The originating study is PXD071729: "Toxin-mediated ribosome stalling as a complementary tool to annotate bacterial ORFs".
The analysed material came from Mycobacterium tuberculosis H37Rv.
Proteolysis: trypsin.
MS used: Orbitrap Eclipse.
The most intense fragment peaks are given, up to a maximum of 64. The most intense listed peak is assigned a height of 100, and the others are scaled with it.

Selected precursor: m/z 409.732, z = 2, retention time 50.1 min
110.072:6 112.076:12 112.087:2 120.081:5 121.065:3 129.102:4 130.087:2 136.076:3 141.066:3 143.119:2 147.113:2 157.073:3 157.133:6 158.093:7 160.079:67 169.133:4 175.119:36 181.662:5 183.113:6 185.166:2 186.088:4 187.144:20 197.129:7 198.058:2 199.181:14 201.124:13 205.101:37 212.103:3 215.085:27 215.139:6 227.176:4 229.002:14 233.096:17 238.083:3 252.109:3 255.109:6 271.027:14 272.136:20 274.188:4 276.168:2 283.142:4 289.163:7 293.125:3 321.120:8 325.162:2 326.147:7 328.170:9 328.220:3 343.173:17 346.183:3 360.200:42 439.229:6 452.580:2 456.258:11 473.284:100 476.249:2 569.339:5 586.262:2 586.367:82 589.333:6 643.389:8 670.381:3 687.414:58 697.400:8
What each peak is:
y1: 175.119
y2: 289.163
y3: 360.200
y4: 473.284
y5: 586.367
y6: 687.414
b2: 233.096
b3: 346.183
y1-NH3: 158.093
y2-NH3: 272.136
y3-NH3: 343.173
y4-NH3: 456.258
y5-NH3: 569.339
b2-H2O: 215.085
b3-H2O: 328.170
a2: 205.101
internal-AN: 186.088
internal-TI-CO: 187.144
internal-TI-H2O: 197.129
internal-IL-CO: 199.181
internal-TI: 215.139
internal-IL: 227.176
immonium R-NH3: 112.087
Best candidate: MTILANR
Confidence in the match: very strong
Alternative assignments: none found
Matched intensity: 67% | Bonds covered: 6 of 6 | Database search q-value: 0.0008